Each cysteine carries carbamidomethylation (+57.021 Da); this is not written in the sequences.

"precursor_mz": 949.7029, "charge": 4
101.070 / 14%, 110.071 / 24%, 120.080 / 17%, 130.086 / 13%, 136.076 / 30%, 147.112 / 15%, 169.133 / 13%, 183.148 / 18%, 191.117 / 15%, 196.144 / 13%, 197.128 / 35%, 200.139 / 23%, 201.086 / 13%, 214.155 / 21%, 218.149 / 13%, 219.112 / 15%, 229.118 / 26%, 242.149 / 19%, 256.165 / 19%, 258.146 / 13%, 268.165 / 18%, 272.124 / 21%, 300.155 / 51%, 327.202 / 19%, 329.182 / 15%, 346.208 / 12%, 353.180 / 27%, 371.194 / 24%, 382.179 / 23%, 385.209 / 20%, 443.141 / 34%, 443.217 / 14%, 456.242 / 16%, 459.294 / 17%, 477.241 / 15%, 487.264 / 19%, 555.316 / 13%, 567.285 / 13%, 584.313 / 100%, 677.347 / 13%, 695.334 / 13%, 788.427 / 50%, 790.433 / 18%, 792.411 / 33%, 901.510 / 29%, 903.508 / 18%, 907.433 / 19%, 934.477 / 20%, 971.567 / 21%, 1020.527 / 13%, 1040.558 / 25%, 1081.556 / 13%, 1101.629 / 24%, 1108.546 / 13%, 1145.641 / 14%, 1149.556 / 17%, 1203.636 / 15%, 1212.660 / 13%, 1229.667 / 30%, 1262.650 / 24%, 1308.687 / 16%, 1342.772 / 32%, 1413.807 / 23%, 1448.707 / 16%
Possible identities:
1. QLQIDDPDHFGSATLPDDDPVAWIELDAHPPGSAR | 0.90
PTMs: none | Calculated mass: 3794.7812 Da | Precursor error: +0.3 ppm | Share of listed intensity explained: 36% | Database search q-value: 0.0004 | Measured neutral mass: 3794.782 Da
Peak assignments:
101.070 / 14% a1, 110.071 / 24% immonium H, 120.080 / 17% immonium F, 130.086 / 13% none, 136.076 / 30% none, 147.112 / 15% none, 169.133 / 13% none, 183.148 / 18% none, 191.117 / 15% none, 196.144 / 13% none, 197.128 / 35% none, 200.139 / 23% none, 201.086 / 13% none, 214.155 / 21% a2, 218.149 / 13% none, 219.112 / 15% none, 229.118 / 26% none, 242.149 / 19% b2, 256.165 / 19% none, 258.146 / 13% none, 268.165 / 18% int. PVA, 272.124 / 21% none, 300.155 / 51% int. LDA, 327.202 / 19% none, 329.182 / 15% none, 346.208 / 12% none, 353.180 / 27% b3-NH3, 371.194 / 24% none, 382.179 / 23% none, 385.209 / 20% none, 443.141 / 34% int. DDPD, 443.217 / 14% none, 456.242 / 16% none, 459.294 / 17% none, 477.241 / 15% none, 487.264 / 19% y5, 555.316 / 13% none, 567.285 / 13% y6-NH3, 584.313 / 100% y6, 677.347 / 13% none, 695.334 / 13% b6-H2O, 788.427 / 50% none, 790.433 / 18% none, 792.411 / 33% y8, 901.510 / 29% none, 903.508 / 18% none, 907.433 / 19% y9, 934.477 / 20% none, 971.567 / 21% none, 1020.527 / 13% y10, 1040.558 / 25% none, 1081.556 / 13% none, 1101.629 / 24% none, 1108.546 / 13% none, 1145.641 / 14% none, 1149.556 / 17% y11, 1203.636 / 15% none, 1212.660 / 13% none, 1229.667 / 30% none, 1262.650 / 24% y12, 1308.687 / 16% none, 1342.772 / 32% none, 1413.807 / 23% none, 1448.707 / 16% y13

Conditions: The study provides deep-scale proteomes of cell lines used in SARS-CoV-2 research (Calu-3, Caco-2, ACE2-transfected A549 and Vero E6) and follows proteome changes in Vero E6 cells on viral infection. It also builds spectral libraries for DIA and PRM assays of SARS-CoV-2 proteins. The proteins underwent trypsin digestion. The measurements were made on Orbitrap Fusion Lumos.